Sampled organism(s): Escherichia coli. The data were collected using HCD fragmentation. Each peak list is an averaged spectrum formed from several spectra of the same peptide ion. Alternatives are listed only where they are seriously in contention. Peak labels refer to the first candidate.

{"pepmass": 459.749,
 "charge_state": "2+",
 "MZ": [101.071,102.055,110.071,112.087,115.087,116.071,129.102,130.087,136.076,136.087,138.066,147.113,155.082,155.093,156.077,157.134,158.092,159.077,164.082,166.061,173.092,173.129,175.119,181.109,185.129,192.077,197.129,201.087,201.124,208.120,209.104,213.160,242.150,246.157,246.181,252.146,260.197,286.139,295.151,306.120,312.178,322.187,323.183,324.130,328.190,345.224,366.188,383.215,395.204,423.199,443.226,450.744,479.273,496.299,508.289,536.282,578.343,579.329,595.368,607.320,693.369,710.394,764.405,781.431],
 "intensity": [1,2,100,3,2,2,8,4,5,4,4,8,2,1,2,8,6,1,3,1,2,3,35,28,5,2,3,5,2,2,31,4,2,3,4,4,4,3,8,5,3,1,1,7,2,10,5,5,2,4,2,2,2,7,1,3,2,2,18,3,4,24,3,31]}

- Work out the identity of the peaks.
  y(1) +R (175.119); y(2) +H (312.178); y(3) +A (383.215); y(4) +L (496.299); y(5) +V (595.368); y(6) +D (710.394); y(7) +A (781.431); b(2) +HA (209.104); b(3) +D (324.130); b(4) +V (423.199); b(5) +L (536.282); b(6) +A (607.320); y(1)-NH3 (158.092); y(2)-NH3 (295.151); y(3)-NH3 (366.188); y(4)-NH3 (479.273); y(5)-NH3 (578.343); y(6)-NH3 (693.369); y(7)-NH3 (764.405); b(3)-H2O (306.120); a(2) (181.109); a(4) (395.204); a(5) (508.289); a(6) (579.329); p-H2O^2+ (450.744); int(LA-CO) (157.134); int(LA) (185.129); int(VL) (213.160); int(ADV) (286.139); int(LAH) (322.187); int(DVL) (328.190); immonium H (110.071); immonium R-NH3 (112.087)

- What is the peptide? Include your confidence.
  HADVLAHR - confident

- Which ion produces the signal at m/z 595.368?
  The annotation at m/z 595.368 is y(5), which stands for the last 5 residues (VLAHR), charge 1+.

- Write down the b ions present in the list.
  b2, b3, b4, b5 and b6.

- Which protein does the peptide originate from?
  Sodium-potassium/proton antiporter ChaA (chaA, P31801), residues 60 to 67.

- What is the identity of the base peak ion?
  m/z 110.071 is immonium H: the immonium ion of histidine.